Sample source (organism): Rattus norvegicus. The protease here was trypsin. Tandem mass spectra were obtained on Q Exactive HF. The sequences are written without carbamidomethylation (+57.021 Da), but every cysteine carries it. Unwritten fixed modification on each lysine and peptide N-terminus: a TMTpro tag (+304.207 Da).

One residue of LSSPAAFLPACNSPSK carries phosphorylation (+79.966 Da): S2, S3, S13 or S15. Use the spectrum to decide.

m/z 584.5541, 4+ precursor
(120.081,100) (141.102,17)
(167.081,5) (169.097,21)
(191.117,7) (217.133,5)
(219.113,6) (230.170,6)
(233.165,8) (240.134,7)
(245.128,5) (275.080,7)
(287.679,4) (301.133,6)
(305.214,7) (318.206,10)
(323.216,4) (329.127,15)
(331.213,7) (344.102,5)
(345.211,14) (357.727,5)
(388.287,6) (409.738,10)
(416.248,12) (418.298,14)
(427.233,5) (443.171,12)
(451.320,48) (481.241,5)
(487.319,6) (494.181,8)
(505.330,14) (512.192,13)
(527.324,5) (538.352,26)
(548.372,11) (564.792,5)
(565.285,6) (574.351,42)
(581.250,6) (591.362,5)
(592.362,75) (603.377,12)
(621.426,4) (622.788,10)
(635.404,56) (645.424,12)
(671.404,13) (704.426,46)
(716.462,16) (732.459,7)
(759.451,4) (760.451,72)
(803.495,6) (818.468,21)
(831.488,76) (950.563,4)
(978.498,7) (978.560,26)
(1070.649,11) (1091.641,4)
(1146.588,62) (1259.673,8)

S13 bears the modification, and the peptide is LSSPAAFLPACNS(+79.97)PSK. ion(s): y3++ at 318.206, y2 at 538.352 and y3 at 635.404 | fits: S13 | does not fit: S15. A fit to b3 at 592.362, b5 at 760.451 and b6 at 831.488 is obtained with S13 and not with S3. S13, not S2, is consistent with b3 at 592.362, b5 at 760.451 and b6 at 831.488.

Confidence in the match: very high, 99%
Identified fragments:
| m/z | ion |
|---|---|
| 451.320 | y1 +K |
| 538.352 | y2 +S |
| 635.404 | y3 +P |
| 318.206 | y3++ |
| 622.788 | y8++ |
| 418.298 | b1 +L |
| 505.330 | b2 +S |
| 592.362 | b3 +S |
| 760.451 | b5 +PA |
| 831.488 | b6 +A |
| 978.560 | b7 +F |
| 1091.641 | b8 +L |
| 704.426 | y4-H3PO4 |
| 818.468 | y5-H3PO4 |
| 409.738 | y5-H3PO4++ |
| 978.498 | y6-H3PO4 |
| 1146.588 | y8-H3PO4 |
| 1259.673 | y9-H3PO4 |
| 487.319 | b2-H2O |
| 574.351 | b3-H2O |
| 671.404 | b4-H2O |
| 732.459 | a5 |
| 803.495 | a6 |
| 950.563 | a7 |
| 141.102 | int(PA-CO) |
| 169.097 | int(PA) |
| 191.117 | int(AF-CO) |
| 219.113 | int(AF) |
| 240.134 | int(PAA) |
| 275.080 | int(CN) |
| 329.127 | int(PAC) |
| 443.171 | int(PACN) |
| 120.081 | F immonium |
| 305.214 | tag ion |